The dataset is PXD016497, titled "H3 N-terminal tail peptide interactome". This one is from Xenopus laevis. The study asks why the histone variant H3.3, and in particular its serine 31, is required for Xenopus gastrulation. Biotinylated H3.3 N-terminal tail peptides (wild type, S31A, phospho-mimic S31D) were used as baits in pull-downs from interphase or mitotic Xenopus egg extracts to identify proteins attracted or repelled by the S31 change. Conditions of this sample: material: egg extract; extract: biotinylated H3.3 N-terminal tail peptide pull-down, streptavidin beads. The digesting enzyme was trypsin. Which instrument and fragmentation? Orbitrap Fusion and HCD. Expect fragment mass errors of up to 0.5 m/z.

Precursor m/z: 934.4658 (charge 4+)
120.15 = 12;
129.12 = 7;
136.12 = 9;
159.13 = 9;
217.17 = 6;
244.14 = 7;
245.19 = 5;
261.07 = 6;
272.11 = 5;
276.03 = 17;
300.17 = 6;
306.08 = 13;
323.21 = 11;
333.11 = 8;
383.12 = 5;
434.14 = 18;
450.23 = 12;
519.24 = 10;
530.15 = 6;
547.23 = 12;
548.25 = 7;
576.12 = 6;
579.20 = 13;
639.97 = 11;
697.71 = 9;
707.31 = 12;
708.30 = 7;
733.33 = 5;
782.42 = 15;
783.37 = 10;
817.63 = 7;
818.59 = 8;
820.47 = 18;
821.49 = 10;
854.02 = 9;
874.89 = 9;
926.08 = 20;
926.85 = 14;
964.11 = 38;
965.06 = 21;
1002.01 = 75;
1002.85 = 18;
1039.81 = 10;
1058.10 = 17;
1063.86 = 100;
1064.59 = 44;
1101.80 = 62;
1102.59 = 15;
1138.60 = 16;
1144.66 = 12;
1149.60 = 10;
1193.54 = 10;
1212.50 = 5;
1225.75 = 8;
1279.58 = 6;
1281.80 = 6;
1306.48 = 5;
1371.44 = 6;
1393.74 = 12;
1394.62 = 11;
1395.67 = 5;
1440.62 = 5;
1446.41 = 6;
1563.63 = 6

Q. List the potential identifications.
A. TGFQLWLDENRPSILSENAGLDESEIIKEGMSR, very strong, 99%

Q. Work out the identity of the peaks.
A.
120.15: immonium F
244.14: y2-H2O
306.08: b3
434.14: b4
450.23: y4
519.24: a5
530.15: b5-NH3
547.23: b5
579.20: y5
639.97: y11²⁺
707.31: y6
708.30: y6+i
733.33: b6
782.42: y14²⁺
820.47: y7
821.49: y7+i
874.89: y16²⁺
964.11: y26³⁺
1039.81: y19²⁺
1063.86: y28³⁺
1149.60: y10
1393.74: y12
1394.62: y12+i
1440.62: b12-NH3
1563.63: y14

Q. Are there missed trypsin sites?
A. Uncut after K28; total 1.